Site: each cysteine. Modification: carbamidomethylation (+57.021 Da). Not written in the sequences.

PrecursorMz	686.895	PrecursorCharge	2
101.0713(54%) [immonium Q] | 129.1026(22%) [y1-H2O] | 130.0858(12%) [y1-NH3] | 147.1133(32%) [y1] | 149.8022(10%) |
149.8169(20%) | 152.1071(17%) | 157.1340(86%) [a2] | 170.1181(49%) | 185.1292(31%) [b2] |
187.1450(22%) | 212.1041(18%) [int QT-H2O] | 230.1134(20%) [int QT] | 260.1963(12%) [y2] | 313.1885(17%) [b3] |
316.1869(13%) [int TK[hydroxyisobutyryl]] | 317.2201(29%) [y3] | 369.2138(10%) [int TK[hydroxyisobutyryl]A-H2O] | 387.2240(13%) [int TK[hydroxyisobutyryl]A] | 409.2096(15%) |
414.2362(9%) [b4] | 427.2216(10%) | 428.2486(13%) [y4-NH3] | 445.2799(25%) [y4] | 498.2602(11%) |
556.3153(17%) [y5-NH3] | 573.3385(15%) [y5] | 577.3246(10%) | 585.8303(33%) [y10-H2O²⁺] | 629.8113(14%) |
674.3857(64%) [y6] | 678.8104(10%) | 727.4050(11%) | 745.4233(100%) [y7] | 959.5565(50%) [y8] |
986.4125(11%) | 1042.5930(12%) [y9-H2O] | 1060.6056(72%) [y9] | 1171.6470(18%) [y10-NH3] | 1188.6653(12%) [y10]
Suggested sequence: ALQTK[hydroxyisobutyryl]ATQQGLK [fairly confident]
Mods: hydroxyisobutyrylation on K5
Matched intensity: 79%
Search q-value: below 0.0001
From protein: Fatty acid synthase (Fasn, P19096)
Protein positions: 1148-1159
Precursor neutral mass: 1371.775 Da
Order not shown by the fragments: A1-L2

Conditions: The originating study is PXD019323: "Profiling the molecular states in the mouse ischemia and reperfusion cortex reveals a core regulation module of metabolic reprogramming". Sample from Mus musculus. The protease here was trypsin. Instrument used: Q Exactive Plus. Fragmentation used: HCD.